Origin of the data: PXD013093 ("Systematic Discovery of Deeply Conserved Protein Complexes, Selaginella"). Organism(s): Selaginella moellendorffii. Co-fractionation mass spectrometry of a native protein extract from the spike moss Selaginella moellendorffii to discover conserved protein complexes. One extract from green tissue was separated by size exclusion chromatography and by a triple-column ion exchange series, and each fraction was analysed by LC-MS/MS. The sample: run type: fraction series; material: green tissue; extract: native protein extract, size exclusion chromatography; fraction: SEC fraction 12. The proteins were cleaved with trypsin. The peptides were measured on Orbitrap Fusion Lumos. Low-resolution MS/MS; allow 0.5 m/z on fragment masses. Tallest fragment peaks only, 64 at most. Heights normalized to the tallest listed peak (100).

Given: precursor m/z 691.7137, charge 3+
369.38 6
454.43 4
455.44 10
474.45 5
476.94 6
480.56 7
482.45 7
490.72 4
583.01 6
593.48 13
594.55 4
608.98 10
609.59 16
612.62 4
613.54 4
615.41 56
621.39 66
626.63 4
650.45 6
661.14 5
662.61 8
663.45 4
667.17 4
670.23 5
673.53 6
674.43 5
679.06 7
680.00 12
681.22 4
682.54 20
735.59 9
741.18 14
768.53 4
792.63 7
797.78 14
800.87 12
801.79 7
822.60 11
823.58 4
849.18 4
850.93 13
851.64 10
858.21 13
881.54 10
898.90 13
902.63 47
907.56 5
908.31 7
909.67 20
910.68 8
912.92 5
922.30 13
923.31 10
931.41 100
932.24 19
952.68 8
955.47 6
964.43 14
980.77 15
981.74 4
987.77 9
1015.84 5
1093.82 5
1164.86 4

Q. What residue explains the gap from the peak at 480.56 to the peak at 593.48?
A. Here the gap is 112.92, a match for leucine or isoleucine (L/I) with its residue mass of 113.08.

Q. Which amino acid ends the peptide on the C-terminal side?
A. K, that is, lysine.

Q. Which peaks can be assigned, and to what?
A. y4 = 474.45 | y5 = 621.39 | y6 = 735.59 | y7 = 822.60 | y8 = 909.67 | y8(2+) = 455.44 | y15(2+) = 741.18 | y16(2+) = 797.78 | y19(2+) = 931.41 | y20(2+) = 987.77 | b5 = 480.56 | b6 = 593.48 | b7 = 650.45 | b13 = 1164.86 | b13(2+) = 583.01 | b14(2+) = 626.63 | b15(2+) = 670.23 | b17(2+) = 800.87 | b18(2+) = 850.93 | b20(2+) = 964.43 | y19-H2O(2+) = 922.30 | b19-H2O(2+) = 898.90 | b11 or y9 = 980.77 | b6 13C = 594.55 | y7 13C = 823.58 | y8 13C = 910.68

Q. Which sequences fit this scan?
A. VLPGLIGGSADLASSNM(+15.99)TLLK (0.99)

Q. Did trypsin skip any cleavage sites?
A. The peptide contains none.

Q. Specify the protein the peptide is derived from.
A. transketolase (SELMODRAFT_161485, D8T6I4), residues 340 to 360; number of other genes with the same peptide: 1.

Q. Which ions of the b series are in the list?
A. b5, b6, b7, b13, b14, b15, b17, b18 and b20.